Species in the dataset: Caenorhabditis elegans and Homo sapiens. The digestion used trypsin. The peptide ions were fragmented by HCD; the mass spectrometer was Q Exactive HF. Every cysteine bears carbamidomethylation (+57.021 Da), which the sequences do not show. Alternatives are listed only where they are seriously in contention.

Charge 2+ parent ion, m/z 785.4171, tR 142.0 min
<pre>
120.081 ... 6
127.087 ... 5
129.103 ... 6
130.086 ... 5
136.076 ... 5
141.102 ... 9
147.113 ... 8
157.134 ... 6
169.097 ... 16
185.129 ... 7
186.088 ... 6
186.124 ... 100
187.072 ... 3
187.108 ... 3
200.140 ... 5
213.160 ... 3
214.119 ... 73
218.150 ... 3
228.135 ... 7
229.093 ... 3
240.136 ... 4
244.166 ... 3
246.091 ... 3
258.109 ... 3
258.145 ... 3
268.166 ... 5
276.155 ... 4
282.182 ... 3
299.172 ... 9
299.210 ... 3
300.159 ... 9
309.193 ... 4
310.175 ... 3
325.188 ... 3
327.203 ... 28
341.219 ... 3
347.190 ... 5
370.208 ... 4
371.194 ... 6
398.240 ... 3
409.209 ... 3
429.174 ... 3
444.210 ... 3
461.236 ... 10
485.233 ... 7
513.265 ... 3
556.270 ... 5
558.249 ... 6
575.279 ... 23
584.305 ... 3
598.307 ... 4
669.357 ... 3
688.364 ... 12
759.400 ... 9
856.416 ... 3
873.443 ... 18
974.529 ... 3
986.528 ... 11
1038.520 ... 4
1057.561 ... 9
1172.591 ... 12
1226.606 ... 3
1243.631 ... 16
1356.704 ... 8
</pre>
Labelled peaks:
| m/z | ion |
|---|---|
| 147.113 | y1 |
| 276.155 | y2 |
| 347.190 | y3 |
| 461.236 | y4 |
| 575.279 | y5 |
| 688.364 | y6 |
| 759.400 | y7 |
| 873.443 | y8 |
| 986.528 | y9 |
| 1057.561 | y10 |
| 1172.591 | y11 |
| 1243.631 | y12 |
| 1356.704 | y13 |
| 214.119 | b2 |
| 327.203 | b3 |
| 398.240 | b4 |
| 513.265 | b5 |
| 584.305 | b6 |
| 129.103 | y1-18 |
| 130.086 | y1-17 |
| 258.145 | y2-18 |
| 444.210 | y4-17 |
| 558.249 | y5-17 |
| 371.194 | y7-18^2 |
| 856.416 | y8-17 |
| 1226.606 | y12-17 |
| 309.193 | b3-18 |
| 310.175 | b3-17 |
| 186.124 | a2 |
| 299.210 | a3 |
| 157.134 | internal LA-28 |
| 185.129 | internal LA |
| 186.088 | internal NA |
| 187.072 | internal AD |
| 200.140 | internal LN-28 |
| 213.160 | internal VL |
| 228.135 | internal LN |
| 229.093 | internal NN |
| 258.109 | internal ADA |
| 299.172 | internal ALN |
| 370.208 | internal ALNA |
| 429.174 | internal NNAE |
Top hit: NVLADALNAINNAEK (99%)
Mods: none
Theoretical neutral mass: 1568.8158 Da
Explained intensity: 81%
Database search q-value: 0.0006
Precursor neutral mass: 1568.820 Da
Termini: one end was not made by the enzyme
Stretches of unproven order: N1-V2